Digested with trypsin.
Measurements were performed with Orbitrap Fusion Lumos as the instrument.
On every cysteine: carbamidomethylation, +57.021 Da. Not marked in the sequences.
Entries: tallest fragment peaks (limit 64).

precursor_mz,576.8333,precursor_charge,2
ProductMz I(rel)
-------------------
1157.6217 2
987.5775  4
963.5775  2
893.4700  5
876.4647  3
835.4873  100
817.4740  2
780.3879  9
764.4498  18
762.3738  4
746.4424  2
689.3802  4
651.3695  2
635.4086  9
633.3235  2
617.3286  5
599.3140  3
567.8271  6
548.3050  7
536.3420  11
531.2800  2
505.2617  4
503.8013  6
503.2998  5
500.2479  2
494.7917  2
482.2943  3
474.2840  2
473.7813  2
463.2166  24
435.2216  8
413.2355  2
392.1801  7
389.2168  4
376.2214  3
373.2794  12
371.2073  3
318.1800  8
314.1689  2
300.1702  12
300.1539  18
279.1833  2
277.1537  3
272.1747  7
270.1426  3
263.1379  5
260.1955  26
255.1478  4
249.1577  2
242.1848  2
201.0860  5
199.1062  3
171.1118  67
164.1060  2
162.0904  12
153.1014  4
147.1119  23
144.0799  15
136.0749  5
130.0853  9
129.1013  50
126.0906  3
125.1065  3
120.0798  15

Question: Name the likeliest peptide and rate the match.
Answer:
1. (+42.01)-FKAEVYILK: 85%

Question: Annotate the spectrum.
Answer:
147.1119 y1 +K
260.1955 y2 +L
373.2794 y3 +I
536.3420 y4 +Y
635.4086 y5 +V
764.4498 y6 +E
835.4873 y7 +A
963.5775 y8 +K
482.2943 y8++
318.1800 b2 +(+42.01)-FK
389.2168 b3 +A
617.3286 b5 +EV
780.3879 b6 +Y
893.4700 b7 +I
129.1013 y1-H2O
130.0853 y1-NH3
242.1848 y2-H2O
746.4424 y6-H2O
817.4740 y7-H2O
473.7813 y8-NH3++
300.1702 b2-H2O
371.2073 b3-H2O
500.2479 b4-H2O
599.3140 b5-H2O
762.3738 b6-H2O
162.0904 a1
567.8271 precursor-H2O++
201.0860 AE internal
249.1577 YI-CO internal
263.1379 VY internal
277.1537 YI internal
300.1539 AEV internal
376.2214 VYI internal
392.1801 EVY internal
463.2166 AEVY internal
505.2617 EVYI internal
120.0798 imm(F)
136.0749 imm(Y)
474.2840 y8-NH3++ M+1